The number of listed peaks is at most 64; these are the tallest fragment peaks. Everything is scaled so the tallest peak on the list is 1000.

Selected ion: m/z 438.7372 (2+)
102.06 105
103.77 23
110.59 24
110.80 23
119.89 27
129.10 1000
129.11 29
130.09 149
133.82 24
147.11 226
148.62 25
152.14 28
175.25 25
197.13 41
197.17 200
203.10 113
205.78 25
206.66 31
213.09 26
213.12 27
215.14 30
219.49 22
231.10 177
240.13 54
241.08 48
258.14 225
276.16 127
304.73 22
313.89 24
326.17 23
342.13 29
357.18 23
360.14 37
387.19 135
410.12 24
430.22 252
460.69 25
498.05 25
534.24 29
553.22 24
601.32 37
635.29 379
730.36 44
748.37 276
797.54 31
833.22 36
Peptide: KITEEEK
Confidence: firm, 98%
Close rivals: none
Modifications: none
Formula: C37H65N9O15
Calculated monoisotopic mass: 875.4600 Da
Error: -0.2 ppm
Matched intensity: 80%
Bond coverage: 5 of 6
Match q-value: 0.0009
Fragment assignments: 102.06 (immonium E); 129.10 (y1-H2O); 130.09 (y1-NH3); 147.11 (y1); 197.13 (int IT-H2O); 203.10 (int TE-CO); 213.09 (int TE-H2O); 215.14 (int IT); 231.10 (int TE); 258.14 (y2-H2O); 276.16 (y2); 342.13 (int TEE-H2O); 357.18 (b6-NH3^2); 360.14 (int TEE); 387.19 (y3-H2O); 430.22 (p-NH3^2); 534.24 (y4); 601.32 (b5); 635.29 (y5); 730.36 (b6); 748.37 (y6)

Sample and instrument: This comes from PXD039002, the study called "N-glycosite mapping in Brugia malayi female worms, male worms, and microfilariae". The sample originates from Brugia malayi. Recorded for this sample: material: whole worms; time: adult female; treatment: PNGase F deglycosylation in 18O water; extract: total tryptic peptides (no enrichment). Proteins were subjected to digestion with trypsin. Acquired on Q Exactive with HCD.